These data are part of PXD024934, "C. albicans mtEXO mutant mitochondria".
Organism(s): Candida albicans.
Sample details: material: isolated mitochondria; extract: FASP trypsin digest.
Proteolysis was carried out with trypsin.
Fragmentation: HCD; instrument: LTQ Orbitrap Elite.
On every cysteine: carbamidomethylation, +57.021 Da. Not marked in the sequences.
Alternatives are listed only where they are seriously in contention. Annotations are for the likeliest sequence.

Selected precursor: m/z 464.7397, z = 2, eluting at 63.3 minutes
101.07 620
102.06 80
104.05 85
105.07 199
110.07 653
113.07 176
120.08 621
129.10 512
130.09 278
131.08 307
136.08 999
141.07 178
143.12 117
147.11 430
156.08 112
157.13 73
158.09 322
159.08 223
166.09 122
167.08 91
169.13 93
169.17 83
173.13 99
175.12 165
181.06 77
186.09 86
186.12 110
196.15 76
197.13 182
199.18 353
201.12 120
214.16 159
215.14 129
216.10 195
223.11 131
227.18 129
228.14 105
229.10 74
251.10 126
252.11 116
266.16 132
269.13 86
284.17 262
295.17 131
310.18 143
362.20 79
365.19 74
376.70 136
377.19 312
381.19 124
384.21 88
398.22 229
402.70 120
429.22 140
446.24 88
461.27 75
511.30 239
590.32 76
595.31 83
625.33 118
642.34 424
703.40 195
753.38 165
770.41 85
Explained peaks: y1 147.11, y2 284.17, y3 398.22, y4 511.30, y5 642.34, y6 770.41, y7^2 429.22, b2 159.08, y1-H2O 129.10, y1-NH3 130.09, y2-H2O 266.16, y3-NH3 381.19, y6-NH3 753.38, y6-NH3^2 377.19, b2-H2O 141.07, b3-H2O 269.13, a2 131.08, LNH internal 365.19, imm(Q) 101.07, imm(M) 104.05, imm(H) 110.07
Candidates:
#1 ASQMLNHK (prob. 99%)
Elemental formula: C38H65N13O12S
Calculated monoisotopic mass: 927.4596 Da
Precursor mass error: +5.6 ppm
Bond coverage: 7 of 7
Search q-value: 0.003
Taxon: Candida albicans
Termini: one end was not made by the enzyme
Residues the ladder does not order: none